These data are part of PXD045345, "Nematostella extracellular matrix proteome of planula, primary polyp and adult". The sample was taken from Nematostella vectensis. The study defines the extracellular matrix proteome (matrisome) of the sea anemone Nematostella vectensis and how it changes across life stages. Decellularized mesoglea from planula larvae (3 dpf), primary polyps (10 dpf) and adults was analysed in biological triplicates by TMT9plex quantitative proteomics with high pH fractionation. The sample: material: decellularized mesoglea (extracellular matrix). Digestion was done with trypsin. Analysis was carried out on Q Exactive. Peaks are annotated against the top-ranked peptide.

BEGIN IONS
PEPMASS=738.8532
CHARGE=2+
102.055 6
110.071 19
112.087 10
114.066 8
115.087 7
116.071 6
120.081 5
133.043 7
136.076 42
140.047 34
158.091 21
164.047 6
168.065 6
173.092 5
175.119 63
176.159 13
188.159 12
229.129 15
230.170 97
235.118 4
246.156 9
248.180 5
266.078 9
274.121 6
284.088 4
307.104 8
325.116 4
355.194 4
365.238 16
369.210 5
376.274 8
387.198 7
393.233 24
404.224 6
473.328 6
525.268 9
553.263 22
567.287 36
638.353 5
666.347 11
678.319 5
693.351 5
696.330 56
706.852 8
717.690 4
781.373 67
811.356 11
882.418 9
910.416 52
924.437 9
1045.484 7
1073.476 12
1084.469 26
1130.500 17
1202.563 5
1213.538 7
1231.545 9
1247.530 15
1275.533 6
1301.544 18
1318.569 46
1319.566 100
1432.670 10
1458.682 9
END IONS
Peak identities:
175.119	y1 +R
246.156	y2 +A
404.224	y4 +GT
567.287	y5 +Y
696.330	y6 +E
811.356	y7 +D
924.437	y8 +L
1084.469	y9 +C[Carbamidomethyl]
393.233	b1 +[TMT6plex]-Y
553.263	b2 +C[Carbamidomethyl]
666.347	b3 +L
781.373	b4 +D
910.416	b5 +E
1073.476	b6 +Y
1130.500	b7 +G
1231.545	b8 +T
158.091	y1-17
229.129	y2-17
387.198	y4-17
678.319	y6-18
1213.538	b8-18
365.238	a1
525.268	a2
638.353	a3
882.418	a5
1045.484	a6
173.092	internal-TA
274.121	internal-C[Carbamidomethyl]L
102.055	immonium E
112.087	immonium R-17
133.043	immonium C(cam)
136.076	immonium Y
230.170	intact tag
Peptide candidates:
1. [TMT6plex]-YC[Carbamidomethyl]LDEYGTAR, 99%
Modifications: a TMT 6/10/11-plex tag on the N-terminus and carbamidomethylation on C2
Monoisotopic mass: 1475.6918 Da
Precursor error: +0.1 ppm
Intensity explained: 64%
Bonds covered: 9 of 9
Protein's organism: Nematostella vectensis
Neutral mass: 1475.692 Da
Order not shown by the fragments: none